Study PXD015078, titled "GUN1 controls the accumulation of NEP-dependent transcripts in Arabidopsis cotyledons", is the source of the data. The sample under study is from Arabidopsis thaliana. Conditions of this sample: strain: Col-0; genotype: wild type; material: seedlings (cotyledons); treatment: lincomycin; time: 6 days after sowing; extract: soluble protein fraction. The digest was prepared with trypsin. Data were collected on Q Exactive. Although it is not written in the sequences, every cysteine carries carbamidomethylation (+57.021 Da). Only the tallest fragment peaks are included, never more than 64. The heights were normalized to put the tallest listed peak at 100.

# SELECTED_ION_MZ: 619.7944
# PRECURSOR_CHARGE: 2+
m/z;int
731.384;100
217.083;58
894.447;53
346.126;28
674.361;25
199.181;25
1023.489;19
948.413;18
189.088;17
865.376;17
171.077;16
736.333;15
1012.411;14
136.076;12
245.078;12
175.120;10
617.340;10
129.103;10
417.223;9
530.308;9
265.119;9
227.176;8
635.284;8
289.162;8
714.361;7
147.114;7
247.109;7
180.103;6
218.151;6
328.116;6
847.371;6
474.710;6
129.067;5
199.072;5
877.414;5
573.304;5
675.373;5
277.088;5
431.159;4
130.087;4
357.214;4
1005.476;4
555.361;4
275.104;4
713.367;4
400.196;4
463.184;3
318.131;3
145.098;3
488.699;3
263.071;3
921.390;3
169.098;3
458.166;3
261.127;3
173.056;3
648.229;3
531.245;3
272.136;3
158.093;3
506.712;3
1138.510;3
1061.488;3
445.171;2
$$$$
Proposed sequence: LLM[+15.9949]ETCQEAK
Probability correct: 0.99
Mods: oxidation on M3
Monoisotopic mass: 1237.5683 Da
Precursor error: +4.8 ppm
Explained intensity: 22%
Cleavages seen: 6 of 9
Measured neutral mass: 1237.574 Da
Peak annotations: y1-H2O at 129.103, y1-NH3 at 130.087, y1 at 147.114, a2 at 199.181, y2 at 218.151, b2 at 227.176, y8-CH4SO++ at 474.710, y8++ at 506.712, y5 at 635.284, y6 at 736.333, y7-H2O at 847.371, y7 at 865.376, y8-CH4SO at 948.413, y8 at 1012.411